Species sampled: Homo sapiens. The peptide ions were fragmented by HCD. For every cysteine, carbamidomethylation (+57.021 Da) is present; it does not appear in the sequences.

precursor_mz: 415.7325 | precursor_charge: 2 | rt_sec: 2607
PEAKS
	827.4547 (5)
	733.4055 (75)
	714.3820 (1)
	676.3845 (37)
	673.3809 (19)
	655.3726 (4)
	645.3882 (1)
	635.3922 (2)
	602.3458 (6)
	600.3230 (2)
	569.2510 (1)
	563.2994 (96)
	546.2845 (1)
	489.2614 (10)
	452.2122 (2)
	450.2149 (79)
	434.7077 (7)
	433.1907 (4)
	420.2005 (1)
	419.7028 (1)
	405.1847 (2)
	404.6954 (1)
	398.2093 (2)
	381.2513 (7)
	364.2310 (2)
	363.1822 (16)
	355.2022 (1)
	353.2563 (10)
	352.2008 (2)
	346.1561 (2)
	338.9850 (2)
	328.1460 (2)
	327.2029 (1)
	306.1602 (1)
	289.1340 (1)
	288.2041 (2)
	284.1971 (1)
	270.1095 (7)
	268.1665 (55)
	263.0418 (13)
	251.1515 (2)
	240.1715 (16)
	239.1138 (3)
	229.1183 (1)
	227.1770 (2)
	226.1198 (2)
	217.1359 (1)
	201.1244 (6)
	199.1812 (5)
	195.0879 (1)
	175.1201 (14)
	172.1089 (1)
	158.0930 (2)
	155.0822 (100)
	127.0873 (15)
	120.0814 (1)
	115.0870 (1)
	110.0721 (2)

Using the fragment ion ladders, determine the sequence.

The precursor appears at m/z 415.7325 with charge 2+; its neutral mass is 829.450 Da.

In the y series, reading runs from the C-terminus and begins at water plus a proton (19.018):
y1 175.1201: +156.1023 = R
y2 306.1602: +131.0401 = M
y3 363.1822: +57.0220 = G
y4 450.2149: +87.0327 = S
y5 563.2994: +113.0845 = L/I
y6 676.3845: +113.0851 = L/I
y7 733.4055: +57.0210 = G
How far from the last y ion to MH+? 97.05 = P

Stepping through the b ions from the N-terminus, beginning from a proton (1.007):
b2 155.0822: +154.0749 = a gap (could be G + P, in either order)
b3 268.1665: +113.0843 = L/I
b4 381.2513: +113.0848 = L/I

The matching peptide is PGIISGMR; 829.448 Da is its calculated mass. The mass differences alone cannot distinguish L from I.

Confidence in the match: 0.99
Fragment matches: {"a2": 127.0873, "b2": 155.0822, "y1-17": 158.0930, "y1": 175.1201, "internal II-28": 199.1812, "internal IS": 201.1244, "internal II": 227.1770, "a3": 240.1715, "b3": 268.1665, "internal GII": 284.1971, "y2-17": 289.1340, "y2": 306.1602, "y3-17": 346.1561, "a4": 353.2563, "y3": 363.1822, "b4": 381.2513, "y4-17": 433.1907, "y4": 450.2149, "y5": 563.2994, "y6": 676.3845, "y7": 733.4055}